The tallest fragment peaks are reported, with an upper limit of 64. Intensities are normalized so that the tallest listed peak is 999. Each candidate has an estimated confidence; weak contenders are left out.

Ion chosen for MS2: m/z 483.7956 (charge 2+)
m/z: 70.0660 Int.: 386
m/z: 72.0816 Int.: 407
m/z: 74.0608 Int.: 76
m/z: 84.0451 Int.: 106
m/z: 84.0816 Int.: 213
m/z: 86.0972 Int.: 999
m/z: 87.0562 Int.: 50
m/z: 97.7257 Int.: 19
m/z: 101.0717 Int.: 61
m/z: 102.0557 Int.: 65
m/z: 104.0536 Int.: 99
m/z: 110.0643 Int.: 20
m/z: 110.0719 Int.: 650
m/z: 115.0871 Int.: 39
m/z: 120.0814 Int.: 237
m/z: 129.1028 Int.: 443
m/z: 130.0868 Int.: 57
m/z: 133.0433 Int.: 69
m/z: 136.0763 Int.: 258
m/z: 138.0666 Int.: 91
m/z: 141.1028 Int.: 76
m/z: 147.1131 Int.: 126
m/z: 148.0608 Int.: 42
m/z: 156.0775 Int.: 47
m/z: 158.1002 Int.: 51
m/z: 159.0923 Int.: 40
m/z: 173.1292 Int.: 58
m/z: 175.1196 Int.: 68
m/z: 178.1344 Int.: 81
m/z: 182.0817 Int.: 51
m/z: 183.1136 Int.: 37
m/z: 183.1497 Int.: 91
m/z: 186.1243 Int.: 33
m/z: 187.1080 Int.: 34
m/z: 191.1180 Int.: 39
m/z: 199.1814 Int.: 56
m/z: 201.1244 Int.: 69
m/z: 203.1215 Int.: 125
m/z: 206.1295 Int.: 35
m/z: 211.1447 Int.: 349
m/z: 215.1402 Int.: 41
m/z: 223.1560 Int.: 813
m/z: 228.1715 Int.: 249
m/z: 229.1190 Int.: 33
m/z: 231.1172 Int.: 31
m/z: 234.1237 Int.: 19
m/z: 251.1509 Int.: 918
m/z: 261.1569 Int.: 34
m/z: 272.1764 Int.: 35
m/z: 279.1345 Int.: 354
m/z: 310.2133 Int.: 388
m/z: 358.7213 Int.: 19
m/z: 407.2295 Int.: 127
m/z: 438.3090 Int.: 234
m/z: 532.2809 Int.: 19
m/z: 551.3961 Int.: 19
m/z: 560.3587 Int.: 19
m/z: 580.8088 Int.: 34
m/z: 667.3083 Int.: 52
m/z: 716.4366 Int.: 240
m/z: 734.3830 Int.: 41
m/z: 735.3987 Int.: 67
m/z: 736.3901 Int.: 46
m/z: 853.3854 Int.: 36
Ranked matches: {"HLPLVKPY": "80%"}
Neutral mass: 965.577 Da
Assignments: 86.10: immonium L/I; 251.15: b2+; 223.16: a2+; 110.07: immonium H; 72.08: immonium V; 310.21: internal PLV; 70.07: immonium P; 279.13: y2+; 211.14: internal LP; 136.08: immonium Y; 228.17: internal VK; 716.44: y6+; 438.31: internal PLVK; 84.08: immonium K-NH3; 407.23: y3+; 183.15: internal LP-CO; 182.08: y1+; 560.36: b5+; 358.72: y6++

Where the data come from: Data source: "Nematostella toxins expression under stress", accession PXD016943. Sample origin: Nematostella vectensis. Sample details: material: whole polyps (3 females pooled); strain: North Carolina population; treatment: control (20 °C, normal conditions). The digest was prepared with trypsin. Mass spectrometer: Q Exactive. Fragmentation method: HCD.